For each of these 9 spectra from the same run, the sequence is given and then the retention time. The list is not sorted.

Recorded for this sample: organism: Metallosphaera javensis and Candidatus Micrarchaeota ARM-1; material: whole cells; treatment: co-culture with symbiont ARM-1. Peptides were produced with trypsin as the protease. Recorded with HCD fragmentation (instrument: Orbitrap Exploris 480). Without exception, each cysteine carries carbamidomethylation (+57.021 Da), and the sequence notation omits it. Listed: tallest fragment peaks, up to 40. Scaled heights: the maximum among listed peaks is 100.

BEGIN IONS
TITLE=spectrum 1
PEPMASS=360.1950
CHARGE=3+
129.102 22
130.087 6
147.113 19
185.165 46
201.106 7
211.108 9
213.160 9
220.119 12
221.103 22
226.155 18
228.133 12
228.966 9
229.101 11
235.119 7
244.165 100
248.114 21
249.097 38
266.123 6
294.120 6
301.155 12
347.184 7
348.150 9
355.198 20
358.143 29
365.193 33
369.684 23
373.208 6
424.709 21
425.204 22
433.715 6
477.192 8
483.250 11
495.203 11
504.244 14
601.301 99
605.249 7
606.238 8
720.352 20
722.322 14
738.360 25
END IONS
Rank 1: IVQHPMEPK
ID confidence: 99%
Fragment assignments: 129.102 -> y1-H2O, 130.087 -> y1-NH3, 147.113 -> y1, 185.165 -> a2, 201.106 -> internal PM-CO, 213.160 -> b2, 226.155 -> y2-H2O, 228.133 -> internal VQ, 229.101 -> internal PM, 235.119 -> internal HP, 244.165 -> y2, 266.123 -> internal QH, 301.155 -> y5++, 355.198 -> y3-H2O, 358.143 -> internal PME, 365.193 -> internal VQH, 369.684 -> y6++, 373.208 -> y3, 424.709 -> y7-H2O++, 425.204 -> y7-NH3++, 433.715 -> y7++, 483.250 -> y8++, 495.203 -> internal HPME, 504.244 -> y4, 601.301 -> y5, 720.352 -> y6-H2O, 738.360 -> y6
tR = 18.3 min

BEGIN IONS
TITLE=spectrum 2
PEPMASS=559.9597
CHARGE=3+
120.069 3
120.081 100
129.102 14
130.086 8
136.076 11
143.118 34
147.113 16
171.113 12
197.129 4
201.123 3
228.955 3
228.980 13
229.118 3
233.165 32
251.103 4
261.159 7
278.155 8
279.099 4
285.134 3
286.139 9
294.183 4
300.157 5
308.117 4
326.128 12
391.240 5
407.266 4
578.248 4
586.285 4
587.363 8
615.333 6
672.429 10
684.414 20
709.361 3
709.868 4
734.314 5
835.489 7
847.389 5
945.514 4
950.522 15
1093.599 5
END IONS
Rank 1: FLGMHFFNPPVLMK
ID confidence: 99%
Fragment assignments: 120.081 -> imm F, 129.102 -> y1-H2O, 130.086 -> y1-NH3, 143.118 -> internal LG-CO, 147.113 -> y1, 171.113 -> internal LG, 197.129 -> internal PV, 233.165 -> a2, 261.159 -> b2, 278.155 -> y2, 285.134 -> internal HF, 294.183 -> y5++, 326.128 -> internal GMH, 391.240 -> y3, 407.266 -> internal PPVL, 586.285 -> b5, 587.363 -> y5, 615.333 -> y10++, 684.414 -> y6, 709.361 -> y12++, 709.868 -> y12++ iso1, 945.514 -> y8
tR = 68.4 min

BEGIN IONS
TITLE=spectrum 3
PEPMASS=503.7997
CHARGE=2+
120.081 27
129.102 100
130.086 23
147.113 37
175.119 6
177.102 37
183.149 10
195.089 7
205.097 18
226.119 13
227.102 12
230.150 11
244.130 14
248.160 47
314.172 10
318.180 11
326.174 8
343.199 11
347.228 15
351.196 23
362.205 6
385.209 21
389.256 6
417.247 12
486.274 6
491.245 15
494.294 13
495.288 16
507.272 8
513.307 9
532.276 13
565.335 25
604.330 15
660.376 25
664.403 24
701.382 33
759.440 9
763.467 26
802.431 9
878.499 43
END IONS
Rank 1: KDVVAFVTK
ID confidence: 99%
Fragment assignments: 120.081 -> imm F, 129.102 -> y1-H2O, 130.086 -> y1-NH3, 147.113 -> y1, 226.119 -> b2-H2O, 227.102 -> b2-NH3, 230.150 -> y2-H2O, 244.130 -> b2, 248.160 -> y2, 314.172 -> internal DVV, 318.180 -> internal VAF, 326.174 -> b3-NH3, 343.199 -> b3, 347.228 -> y3, 385.209 -> internal DVVA, 417.247 -> internal VVAF, 494.294 -> y4, 495.288 -> p-NH3++, 513.307 -> b5, 565.335 -> y5, 660.376 -> b6, 664.403 -> y6, 759.440 -> b7, 763.467 -> y7, 878.499 -> y8
tR = 28.0 min

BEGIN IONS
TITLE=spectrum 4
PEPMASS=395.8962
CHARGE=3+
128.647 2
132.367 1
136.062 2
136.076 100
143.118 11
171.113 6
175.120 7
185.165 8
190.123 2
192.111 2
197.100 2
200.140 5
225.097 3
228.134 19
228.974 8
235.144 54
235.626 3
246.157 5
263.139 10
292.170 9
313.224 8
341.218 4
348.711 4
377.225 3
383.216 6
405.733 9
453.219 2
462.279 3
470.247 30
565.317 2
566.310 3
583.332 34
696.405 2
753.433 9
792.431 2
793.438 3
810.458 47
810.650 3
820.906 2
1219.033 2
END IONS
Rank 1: YVIGGILSHAR
ID confidence: 99%
Fragment assignments: 136.076 -> imm Y, 143.118 -> internal IG-CO, 171.113 -> internal IG, 175.120 -> y1, 192.111 -> y3++, 225.097 -> internal SH, 228.134 -> internal IGG, 235.144 -> a2, 235.626 -> y4++, 246.157 -> y2, 263.139 -> b2, 292.170 -> y5++, 341.218 -> internal IGGI, 348.711 -> y6++, 377.225 -> y7++, 383.216 -> y3, 405.733 -> y8++, 453.219 -> y4-NH3, 462.279 -> y9++, 470.247 -> y4, 565.317 -> y5-H2O, 566.310 -> y5-NH3, 583.332 -> y5, 696.405 -> y6, 753.433 -> y7, 793.438 -> y8-NH3, 810.458 -> y8
tR = 36.8 min

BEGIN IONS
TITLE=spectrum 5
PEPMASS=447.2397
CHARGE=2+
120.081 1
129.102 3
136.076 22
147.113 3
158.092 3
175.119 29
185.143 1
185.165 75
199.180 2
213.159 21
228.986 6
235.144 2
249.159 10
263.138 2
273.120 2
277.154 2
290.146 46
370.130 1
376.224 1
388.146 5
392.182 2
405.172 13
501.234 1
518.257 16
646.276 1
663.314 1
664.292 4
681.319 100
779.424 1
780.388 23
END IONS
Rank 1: IVYIDDR
ID confidence: 99%
Fragment assignments: 136.076 -> imm Y, 158.092 -> y1-NH3, 175.119 -> y1, 185.165 -> a2, 213.159 -> b2, 235.144 -> internal VY-CO, 249.159 -> internal YI-CO, 263.138 -> internal VY, 273.120 -> y2-NH3, 277.154 -> internal YI, 290.146 -> y2, 376.224 -> b3, 388.146 -> y3-NH3, 392.182 -> internal YID, 405.172 -> y3, 501.234 -> y4-NH3, 518.257 -> y4, 663.314 -> y5-H2O, 664.292 -> y5-NH3, 681.319 -> y5, 780.388 -> y6
tR = 31.2 min

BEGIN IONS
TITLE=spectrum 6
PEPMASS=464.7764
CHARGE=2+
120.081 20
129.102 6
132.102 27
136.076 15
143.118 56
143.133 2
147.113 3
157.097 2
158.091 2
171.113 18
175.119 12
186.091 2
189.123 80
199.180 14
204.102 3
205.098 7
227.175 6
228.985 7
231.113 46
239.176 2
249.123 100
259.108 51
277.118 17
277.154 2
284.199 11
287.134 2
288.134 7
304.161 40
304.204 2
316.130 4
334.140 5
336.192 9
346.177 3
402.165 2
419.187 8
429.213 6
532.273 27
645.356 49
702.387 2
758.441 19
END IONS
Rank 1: GLILLDER
ID confidence: 99%
Fragment assignments: 143.118 -> a2, 158.091 -> y1-NH3, 171.113 -> b2, 175.119 -> y1, 284.199 -> b3, 287.134 -> y2-NH3, 304.161 -> y2, 402.165 -> y3-NH3, 419.187 -> y3, 532.273 -> y4, 645.356 -> y5, 758.441 -> y6
tR = 49.6 min

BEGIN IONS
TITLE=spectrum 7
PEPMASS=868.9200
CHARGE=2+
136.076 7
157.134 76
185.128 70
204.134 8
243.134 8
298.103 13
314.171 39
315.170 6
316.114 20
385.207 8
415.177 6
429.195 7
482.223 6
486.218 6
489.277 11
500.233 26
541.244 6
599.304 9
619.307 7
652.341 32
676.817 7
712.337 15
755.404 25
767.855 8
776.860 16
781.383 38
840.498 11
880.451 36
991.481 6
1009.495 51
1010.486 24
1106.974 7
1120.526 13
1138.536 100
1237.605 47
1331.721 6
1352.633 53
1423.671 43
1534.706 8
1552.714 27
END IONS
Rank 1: ALEADVEEVEYREGK
ID confidence: 99%
Fragment assignments: 136.076 -> imm Y, 157.134 -> a2, 185.128 -> b2, 204.134 -> y2, 243.134 -> internal LE, 298.103 -> internal EAD-H2O, 314.171 -> b3, 316.114 -> internal EAD, 385.207 -> b4, 429.195 -> internal LEAD, 482.223 -> b5-H2O, 489.277 -> y4, 500.233 -> b5, 599.304 -> b6, 619.307 -> y10++, 652.341 -> y5, 676.817 -> y11++, 712.337 -> y12++, 767.855 -> y13-H2O++, 776.860 -> y13++, 781.383 -> y6, 880.451 -> y7, 991.481 -> y8-H2O, 1009.495 -> y8, 1120.526 -> y9-H2O, 1138.536 -> y9, 1237.605 -> y10, 1352.633 -> y11, 1423.671 -> y12, 1534.706 -> y13-H2O, 1552.714 -> y13
tR = 37.5 min

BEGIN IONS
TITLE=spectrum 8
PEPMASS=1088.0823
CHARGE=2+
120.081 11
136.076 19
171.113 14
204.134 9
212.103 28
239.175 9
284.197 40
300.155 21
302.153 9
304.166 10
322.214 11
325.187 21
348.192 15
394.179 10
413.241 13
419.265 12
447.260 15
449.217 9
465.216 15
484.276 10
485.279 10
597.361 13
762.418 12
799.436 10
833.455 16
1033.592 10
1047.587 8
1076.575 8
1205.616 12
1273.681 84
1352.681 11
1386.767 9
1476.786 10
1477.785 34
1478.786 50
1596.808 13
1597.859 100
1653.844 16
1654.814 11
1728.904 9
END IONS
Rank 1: VAIYMPNLPETIASLLACAK
ID confidence: 99%
Fragment assignments: 136.076 -> imm Y, 171.113 -> b2, 212.103 -> internal PN, 284.197 -> b3, 325.187 -> internal PNL, 348.192 -> internal AIY, 419.265 -> a4, 447.260 -> b4, 449.217 -> y4, 762.418 -> y7, 799.436 -> y15++, 833.455 -> y8, 1047.587 -> y10, 1273.681 -> y12, 1386.767 -> y13, 1597.859 -> y15, 1728.904 -> y16
tR = 79.4 min

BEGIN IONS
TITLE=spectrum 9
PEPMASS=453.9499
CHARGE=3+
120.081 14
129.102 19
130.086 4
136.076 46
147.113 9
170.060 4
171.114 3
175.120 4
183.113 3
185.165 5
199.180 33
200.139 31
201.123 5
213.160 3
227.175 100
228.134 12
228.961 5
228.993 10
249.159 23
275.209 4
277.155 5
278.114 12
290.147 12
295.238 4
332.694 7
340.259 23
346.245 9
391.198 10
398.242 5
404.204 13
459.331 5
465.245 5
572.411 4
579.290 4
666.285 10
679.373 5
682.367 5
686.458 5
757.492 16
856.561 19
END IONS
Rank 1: LYNIVANLIAKK
ID confidence: 99%
Fragment assignments: 129.102 -> y1-H2O, 130.086 -> y1-NH3, 136.076 -> imm Y, 147.113 -> y1, 249.159 -> a2, 275.209 -> y2, 277.155 -> b2, 346.245 -> y3, 391.198 -> b3, 398.242 -> internal NIVA, 459.331 -> y4, 572.411 -> y5, 686.458 -> y6, 757.492 -> y7, 856.561 -> y8
tR = 53.8 min